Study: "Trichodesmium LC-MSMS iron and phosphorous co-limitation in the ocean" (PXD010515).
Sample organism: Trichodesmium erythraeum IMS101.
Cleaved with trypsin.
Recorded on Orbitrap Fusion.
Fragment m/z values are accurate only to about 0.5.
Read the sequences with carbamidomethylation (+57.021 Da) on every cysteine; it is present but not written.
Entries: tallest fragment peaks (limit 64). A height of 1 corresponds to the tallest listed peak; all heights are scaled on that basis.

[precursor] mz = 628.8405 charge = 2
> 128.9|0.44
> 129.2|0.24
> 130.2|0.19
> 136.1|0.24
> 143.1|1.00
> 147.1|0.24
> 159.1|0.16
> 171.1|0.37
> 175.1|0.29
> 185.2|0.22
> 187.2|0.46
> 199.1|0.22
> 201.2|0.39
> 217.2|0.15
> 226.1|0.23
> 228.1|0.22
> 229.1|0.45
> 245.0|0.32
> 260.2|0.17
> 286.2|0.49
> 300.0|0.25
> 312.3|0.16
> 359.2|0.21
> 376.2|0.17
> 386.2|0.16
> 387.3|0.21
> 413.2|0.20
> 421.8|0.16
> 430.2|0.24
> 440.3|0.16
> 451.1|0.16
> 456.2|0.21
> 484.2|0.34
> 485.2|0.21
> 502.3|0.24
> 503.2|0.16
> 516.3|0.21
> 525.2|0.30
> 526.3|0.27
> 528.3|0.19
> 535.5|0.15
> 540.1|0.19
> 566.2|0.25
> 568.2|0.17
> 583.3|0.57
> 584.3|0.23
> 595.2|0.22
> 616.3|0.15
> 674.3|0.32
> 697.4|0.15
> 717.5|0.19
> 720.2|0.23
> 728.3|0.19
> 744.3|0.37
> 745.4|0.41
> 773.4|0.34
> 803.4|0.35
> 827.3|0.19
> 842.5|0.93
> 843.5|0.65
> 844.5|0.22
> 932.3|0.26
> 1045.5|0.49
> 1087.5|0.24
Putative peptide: GLDEPSDLAVIK
Probability correct: 99%
Molecular formula: C55H93N13O20 | Theoretical neutral mass: 1255.6660 Da | Source protein: Peptidase S1 and S6, chymotrypsin/Hap (Tery_4416, Q10WH0) | Residues: 171-182 | Protein's organism: Trichodesmium erythraeum | Observed mass: 1255.666 Da | Order not fixed by the main ion series: G1-L2, S6-L8
Fragment ions: y1+ = 147.1, y2+ = 260.2, y3+ = 359.2, y4+ = 430.2, y7+ = 745.4, y8+ = 842.5, y8++ = 421.8, b2+ = 171.1, b3+ = 286.2, b8+ = 827.3, a2+ = 143.1, a4+ = 387.3, y8+ iso1 = 843.5